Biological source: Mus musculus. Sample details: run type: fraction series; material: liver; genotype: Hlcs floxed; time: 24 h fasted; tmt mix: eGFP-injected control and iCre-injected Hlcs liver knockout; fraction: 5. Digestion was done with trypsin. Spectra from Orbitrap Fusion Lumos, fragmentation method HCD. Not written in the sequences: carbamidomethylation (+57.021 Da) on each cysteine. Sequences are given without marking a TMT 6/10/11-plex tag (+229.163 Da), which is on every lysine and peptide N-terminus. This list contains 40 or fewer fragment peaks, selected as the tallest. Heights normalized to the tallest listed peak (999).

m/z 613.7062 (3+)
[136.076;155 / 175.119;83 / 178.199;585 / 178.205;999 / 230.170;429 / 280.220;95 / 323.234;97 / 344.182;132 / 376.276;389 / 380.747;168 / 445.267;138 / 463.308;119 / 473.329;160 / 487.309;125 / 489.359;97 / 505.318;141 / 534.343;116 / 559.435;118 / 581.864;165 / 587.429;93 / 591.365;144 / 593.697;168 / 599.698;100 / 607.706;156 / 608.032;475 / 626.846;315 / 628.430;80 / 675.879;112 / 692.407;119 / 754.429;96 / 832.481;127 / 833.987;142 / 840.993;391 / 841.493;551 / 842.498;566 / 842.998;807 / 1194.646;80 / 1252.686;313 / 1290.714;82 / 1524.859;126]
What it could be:
- KPHEEDRLK: 0.99
Modifications: only the fixed ones | Calculated monoisotopic mass: 1838.0983 Da | Precursor mass error: -0.8 ppm | Organism: Mus musculus | Neutral mass: 1838.097 Da | Order taken from the database: P2-E4
Annotation: precursor-NH3+++ = 608.032, whole tag = 230.170, y1 = 376.276, y8++ = 626.846, y8 = 1252.686, y4++ = 380.747, precursor-H2O+++ = 607.706, y5++ = 445.267, a1 = 559.435, b7++ = 675.879, y3++ = 323.234, y2 = 489.359, b1 = 587.429, y3-NH3 = 628.430, b6 = 1194.646